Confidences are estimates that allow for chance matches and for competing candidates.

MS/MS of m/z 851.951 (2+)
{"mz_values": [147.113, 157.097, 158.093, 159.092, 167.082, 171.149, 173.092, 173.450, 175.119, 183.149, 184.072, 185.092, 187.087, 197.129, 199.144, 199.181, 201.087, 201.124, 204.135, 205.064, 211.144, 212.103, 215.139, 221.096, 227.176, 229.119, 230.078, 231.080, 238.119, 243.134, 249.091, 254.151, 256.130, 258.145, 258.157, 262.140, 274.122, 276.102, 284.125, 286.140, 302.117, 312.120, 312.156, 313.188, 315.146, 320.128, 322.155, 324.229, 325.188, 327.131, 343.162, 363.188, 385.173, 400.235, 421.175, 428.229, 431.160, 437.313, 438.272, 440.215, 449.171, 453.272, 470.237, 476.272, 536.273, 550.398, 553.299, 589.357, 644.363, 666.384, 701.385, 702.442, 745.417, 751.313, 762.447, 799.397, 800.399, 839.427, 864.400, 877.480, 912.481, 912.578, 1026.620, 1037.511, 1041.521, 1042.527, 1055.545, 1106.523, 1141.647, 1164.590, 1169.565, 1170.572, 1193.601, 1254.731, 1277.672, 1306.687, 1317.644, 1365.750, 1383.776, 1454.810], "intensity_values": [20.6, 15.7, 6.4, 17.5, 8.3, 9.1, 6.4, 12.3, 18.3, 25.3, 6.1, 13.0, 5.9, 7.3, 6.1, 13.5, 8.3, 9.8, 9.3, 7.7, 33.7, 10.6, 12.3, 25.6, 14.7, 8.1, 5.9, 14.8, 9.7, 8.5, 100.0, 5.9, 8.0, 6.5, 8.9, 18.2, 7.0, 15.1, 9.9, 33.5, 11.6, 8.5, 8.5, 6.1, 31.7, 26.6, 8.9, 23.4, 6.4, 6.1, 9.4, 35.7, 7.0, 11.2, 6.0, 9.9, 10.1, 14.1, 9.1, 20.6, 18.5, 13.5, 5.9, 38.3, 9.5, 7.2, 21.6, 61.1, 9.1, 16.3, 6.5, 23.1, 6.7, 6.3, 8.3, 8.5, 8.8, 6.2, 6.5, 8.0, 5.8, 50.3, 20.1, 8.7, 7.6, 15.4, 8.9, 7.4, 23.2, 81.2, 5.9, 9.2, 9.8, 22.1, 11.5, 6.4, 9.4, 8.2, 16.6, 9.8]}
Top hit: M[Oxidation]TAELDNPLILLTDK (prob. 99%)
Chemical formula: C74H127N17O26S
Backbone bonds with an ion: 12 of 14
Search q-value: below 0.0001
From protein: Chaperonin GroEL (groEL, Q8R5X7)
Position in protein: 209-223
Species: Fusobacterium nucleatum
Precursor neutral mass: 1701.887 Da
Order not fixed by the main ion series: M1-T2, P8-L9
Assignments: 147.113 (y1); 185.092 (b2-CH4SO); 221.096 (a2); 231.080 (b2-H2O); 249.091 (b2); 256.130 (b3-CH4SO); 262.140 (y2); 302.117 (b3-H2O); 320.128 (b3); 324.229 (int(PLI)); 325.188 (int(NPL)); 327.131 (int(DNP)); 343.162 (int(LDN)); 363.188 (y3); 385.173 (b4-CH4SO); 421.175 (a4); 431.160 (b4-H2O); 437.313 (int(PLIL)); 438.272 (int(NPLI)); 440.215 (int(LDNP)); 449.171 (b4); 476.272 (y4); 550.398 (int(PLILL)); 589.357 (y5); 702.442 (y6); 912.578 (y8); 1026.620 (y9); 1141.647 (y10); 1254.731 (y11); 1383.776 (y12); 1454.810 (y13)

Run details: In terms of species, the sample is from Fusobacterium nucleatum subsp. nucleatum ATCC 23726. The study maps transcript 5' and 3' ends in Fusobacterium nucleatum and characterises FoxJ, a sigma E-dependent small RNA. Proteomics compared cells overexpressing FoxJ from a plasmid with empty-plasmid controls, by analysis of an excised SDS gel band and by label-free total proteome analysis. Recorded for this sample: strain: ATCC 23726; material: cells; genome: NZ_CP028109.1. Digested with trypsin. Instrument: Orbitrap Fusion; fragmentation: HCD.